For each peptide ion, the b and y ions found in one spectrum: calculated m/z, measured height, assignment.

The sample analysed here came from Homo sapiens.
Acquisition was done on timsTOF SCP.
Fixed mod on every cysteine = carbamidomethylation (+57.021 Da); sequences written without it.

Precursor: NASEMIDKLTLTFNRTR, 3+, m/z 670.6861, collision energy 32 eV
276.167: 578 (y2) | 402.162: 396 (b4) | 432.268: 500 (y3) | 504.783: 741 (y8++) | 533.202: 586 (b5) | 546.311: 172 (y4) | 561.325: 776 (y9++) | 625.372: 612 (y10++) |
659.340: 517 (b12++) | 682.886: 1000 (y11++) | 739.428: 948 (y12++) | 794.427: 190 (y6) | 804.948: 561 (y13++) | 869.469: 707 (y14++) | 912.985: 578 (y15++) | 948.504: 414 (y16++) |
1008.559: 121 (y8) | 1121.643: 86 (y9)

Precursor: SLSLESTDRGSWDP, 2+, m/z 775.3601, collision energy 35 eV
201.123: 739 (b2) | 231.098: 870 (y2) | 288.155: 663 (b3) | 401.239: 315 (b4) | 417.177: 609 (y3) | 530.282: 880 (b5) | 561.230: 815 (y5) | 617.314: 337 (b6) |
717.331: 337 (y6) | 832.358: 239 (y7) | 833.389: 120 (b8) | 933.406: 348 (y8) | 989.490: 228 (b9) | 1020.438: 109 (y9) | 1046.511: 1000 (b10) | 1133.543: 837 (b11) |
1149.481: 457 (y10) | 1319.623: 250 (b12) | 1349.597: 250 (y12) | 1434.650: 228 (b13)

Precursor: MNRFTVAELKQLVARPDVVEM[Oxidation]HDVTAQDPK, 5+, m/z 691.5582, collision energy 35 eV
244.129: 139 (y4++) | 244.166: 1000 (y2) | 275.134: 737 (b4++) | 359.193: 431 (y3) | 375.192: 643 (b6++) | 410.710: 555 (b7++) | 475.232: 409 (b8++) | 487.251: 438 (y4) |
505.749: 474 (y9++) | 549.260: 299 (b4) | 558.288: 343 (y5) | 579.266: 453 (y10++) | 650.308: 153 (b5) | 659.336: 474 (y6) | 659.850: 365 (b11++) | 693.322: 66 (y12++) |
749.376: 234 (b6) | 758.404: 409 (y7) | 820.413: 453 (b7) | 873.431: 219 (y8) | 879.496: 197 (b15++) | 949.456: 139 (b8) | 1010.490: 73 (y9) | 1062.540: 66 (b9)

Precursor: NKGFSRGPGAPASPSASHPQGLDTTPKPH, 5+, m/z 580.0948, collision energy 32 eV
253.130: 1000 (y2) | 300.167: 301 (b3) | 447.235: 301 (b4) | 451.236: 399 (b9++) | 478.277: 485 (y4) | 486.754: 344 (b10++) | 534.267: 429 (b5) | 535.281: 515 (b11++) |
579.325: 239 (y5) | 595.812: 276 (y11++) | 614.315: 344 (b13++) | 680.373: 233 (y6) | 743.376: 417 (y14++) | 785.392: 472 (b17++) | 901.464: 393 (b9) | 965.505: 147 (y9)

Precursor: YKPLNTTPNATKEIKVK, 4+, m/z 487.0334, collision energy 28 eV
246.181: 1000 (y2) | 292.166: 669 (b2) | 359.200: 583 (b6++) | 374.276: 331 (y3) | 389.218: 425 (b3) | 423.276: 386 (y7++) | 458.250: 512 (b8++) | 487.360: 433 (y4) |
502.302: 291 (b4) | 515.816: 559 (y9++) | 564.343: 945 (y10++) | 614.867: 307 (y11++) | 616.345: 449 (b5) | 616.403: 441 (y5) | 744.498: 307 (y6) | 845.545: 331 (y7) |
916.583: 189 (y8) | 1030.625: 457 (y9)

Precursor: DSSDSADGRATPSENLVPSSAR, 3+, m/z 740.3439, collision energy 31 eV
365.216: 302 (y7++) | 405.125: 208 (b4) | 420.220: 151 (y4) | 517.273: 1000 (y5) | 563.194: 170 (b6) | 578.801: 346 (y11++) | 616.341: 233 (y6) | 729.425: 198 (y7) |
742.894: 245 (y14++) | 745.803: 170 (b15++) | 802.345: 362 (b16++) | 843.468: 31 (y8) | 851.879: 204 (b17++) | 864.437: 138 (y17++) | 907.953: 160 (y18++) | 965.467: 126 (y19++) |
1008.983: 242 (y20++) | 1059.543: 41 (y10) | 1063.429: 82 (b11) | 1156.596: 66 (y11)

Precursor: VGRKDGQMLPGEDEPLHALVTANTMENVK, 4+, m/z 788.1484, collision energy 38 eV
245.137: 738 (y4++) | 278.664: 656 (b5++) | 360.224: 467 (y3) | 361.181: 410 (y6++) | 418.203: 221 (y7++) | 436.724: 623 (b8++) | 441.293: 213 (b4) | 489.267: 156 (y4) |
493.266: 1000 (b9++) | 556.320: 443 (b5) | 613.342: 188 (b6) | 714.369: 762 (y13++) | 721.355: 82 (y6) | 741.400: 336 (b7) | 756.859: 779 (b14++) | 819.438: 565 (y15++) |
835.398: 213 (y7) | 872.441: 328 (b8) | 883.959: 426 (y16++) | 906.435: 213 (y8) | 930.457: 426 (b17++) | 985.525: 205 (b9) | 1022.518: 418 (b19++) | 1034.504: 492 (y19++) |
1083.031: 492 (y20++) | 1106.551: 582 (y10) | 1290.672: 344 (y12)

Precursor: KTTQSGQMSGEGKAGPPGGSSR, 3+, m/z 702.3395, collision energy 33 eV
393.199: 726 (y9++) | 463.226: 440 (y5) | 475.224: 726 (b9++) | 485.757: 821 (y11++) | 503.735: 964 (b10++) | 560.279: 476 (y6) | 657.331: 583 (y7) | 687.825: 512 (y15++) |
696.333: 940 (b14++) | 714.353: 762 (y8) | 785.390: 440 (y9) | 823.881: 702 (y18++) | 862.409: 1000 (b8) | 887.910: 381 (y19++) | 949.441: 560 (b9) | 970.506: 702 (y11) |
988.958: 631 (y21++) | 1135.505: 500 (b11)

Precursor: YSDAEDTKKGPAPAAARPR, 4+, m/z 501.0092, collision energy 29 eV
272.172: 468 (y2) | 366.130: 421 (b3) | 369.722: 778 (y7++) | 405.241: 508 (y8++) | 453.767: 627 (y9++) | 482.278: 1000 (y10++) | 499.310: 333 (y4) | 546.325: 428 (y11++) |
570.347: 492 (y5) | 610.373: 746 (y12++) | 641.384: 71 (y6) | 660.897: 468 (y13++) | 738.437: 317 (y7) | 782.931: 325 (y15++) | 818.450: 278 (y16++) | 875.963: 381 (y17++) |
906.527: 468 (y9) | 963.548: 167 (y10)

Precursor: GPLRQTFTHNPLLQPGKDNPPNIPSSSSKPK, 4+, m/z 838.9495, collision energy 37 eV
372.261: 454 (y3) | 400.724: 773 (b7++) | 409.224: 814 (y8++) | 519.778: 691 (b9++) | 546.325: 804 (y5) | 571.314: 773 (y11++) | 576.799: 660 (b10++) | 619.841: 1000 (y12++) |
625.325: 320 (b11++) | 676.862: 752 (y13++) | 681.867: 526 (b12++) | 734.376: 186 (y14++) | 738.410: 423 (b13++) | 798.423: 546 (y15++) | 802.439: 577 (b14++) | 817.441: 979 (y8) |
875.460: 505 (y17++) | 879.476: 454 (b16++) | 901.489: 526 (b8) | 1152.591: 299 (b10)